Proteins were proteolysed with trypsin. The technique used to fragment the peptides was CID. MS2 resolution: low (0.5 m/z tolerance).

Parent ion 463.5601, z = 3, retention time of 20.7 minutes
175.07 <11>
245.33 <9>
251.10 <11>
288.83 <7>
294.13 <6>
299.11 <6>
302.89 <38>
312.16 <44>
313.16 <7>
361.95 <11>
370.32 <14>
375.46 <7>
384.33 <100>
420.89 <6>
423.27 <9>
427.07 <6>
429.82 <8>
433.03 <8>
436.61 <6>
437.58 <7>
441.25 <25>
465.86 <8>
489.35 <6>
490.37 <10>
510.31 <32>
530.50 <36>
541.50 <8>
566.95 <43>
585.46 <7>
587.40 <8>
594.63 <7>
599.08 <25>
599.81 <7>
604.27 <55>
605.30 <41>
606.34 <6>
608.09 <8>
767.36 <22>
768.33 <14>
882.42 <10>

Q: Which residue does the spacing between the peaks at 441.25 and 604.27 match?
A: A difference of 163.02 is observed; it matches tyrosine (Y), residue mass 163.06.

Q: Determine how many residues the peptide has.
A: The peptide is 10 residues long.

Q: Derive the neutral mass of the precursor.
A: In daltons, 1387.658, from (m/z − 1.00728) × 3.

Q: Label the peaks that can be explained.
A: y1 at 175.07, b4-18(2+) at 245.33, y2-18 at 294.13, y4(2+) or b5-18(2+) at 302.89, y2 at 312.16, b3 at 370.32, y5(2+) at 384.33, y3-18 at 423.27, y3 at 441.25, b7-18(2+) at 465.86, b4-18 at 489.35, b4-17 at 490.37, y7(2+) at 510.31, b8-18(2+) at 530.50, y8(2+) at 566.95, b9-18(2+) at 599.08, y4 at 604.27, b9(2+) at 608.09, y5 at 767.36, y5 M+1 at 768.33, y6 at 882.42

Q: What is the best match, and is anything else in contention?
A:
1. QKIHDYYEHR, very strong

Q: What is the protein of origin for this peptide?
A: Potassium/sodium hyperpolarization-activated cyclic nucleotide-gated channel 1 (Hcn1, O88704, Mus musculus), residues 418 to 427; it is shared, with other genes numbering 3.